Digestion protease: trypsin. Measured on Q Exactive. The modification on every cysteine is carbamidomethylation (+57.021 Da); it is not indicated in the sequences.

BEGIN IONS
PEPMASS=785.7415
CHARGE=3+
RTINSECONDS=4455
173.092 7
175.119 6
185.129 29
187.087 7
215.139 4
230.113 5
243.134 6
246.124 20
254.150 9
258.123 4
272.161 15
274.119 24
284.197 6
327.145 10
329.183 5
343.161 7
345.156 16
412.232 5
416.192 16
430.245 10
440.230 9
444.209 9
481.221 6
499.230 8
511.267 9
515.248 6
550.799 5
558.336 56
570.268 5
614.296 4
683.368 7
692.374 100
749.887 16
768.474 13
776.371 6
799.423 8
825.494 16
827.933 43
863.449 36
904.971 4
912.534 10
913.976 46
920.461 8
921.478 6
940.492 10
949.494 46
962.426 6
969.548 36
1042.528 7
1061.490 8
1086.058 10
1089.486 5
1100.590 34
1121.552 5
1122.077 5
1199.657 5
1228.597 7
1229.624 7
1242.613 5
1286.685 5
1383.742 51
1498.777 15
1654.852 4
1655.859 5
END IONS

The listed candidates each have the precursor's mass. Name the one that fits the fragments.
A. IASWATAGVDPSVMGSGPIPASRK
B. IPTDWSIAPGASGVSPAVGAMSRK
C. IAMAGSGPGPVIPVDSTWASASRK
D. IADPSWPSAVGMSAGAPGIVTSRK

Best fit: A
Matched b and y fragment ions: 23 for A, 2 for B, 3 for C and 3 for D.

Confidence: 99%
Fragment assignments: 692.374 = y14^2+, 558.336 = y5, 1383.742 = y14, 949.494 = y20^2+, 913.976 = y19^2+, 827.933 = y17^2+, 969.548 = y10, 863.449 = y18^2+, 1100.590 = y11, 185.129 = b2, 274.119 = internal-SW, 246.124 = internal-SW-CO, 825.494 = y8, 749.887 = y15^2+, 416.192 = internal-ASWA, 345.156 = internal-ASW, 272.161 = b3, 1498.777 = y15, 768.474 = y7, 1086.058 = y22^2+, 327.145 = internal-ASW-H2O, 912.534 = y9, 940.492 = y20-H2O^2+, 254.150 = b3-H2O, 511.267 = b5-H2O, 440.230 = b4-H2O, 799.423 = y16^2+, 683.368 = y14-H2O^2+, 1042.528 = y21^2+, 173.092 = internal-AT, 343.161 = internal-AGVD, 1199.657 = y12, 329.183 = internal-TAGV, 412.232 = internal-PASR, 1655.859 = y17 iso1, 230.113 = internal-TAG, 550.799 = y11^2+, 1286.685 = y13, 258.123 = internal-WA, 1654.852 = y17, 904.971 = y19-H2O^2+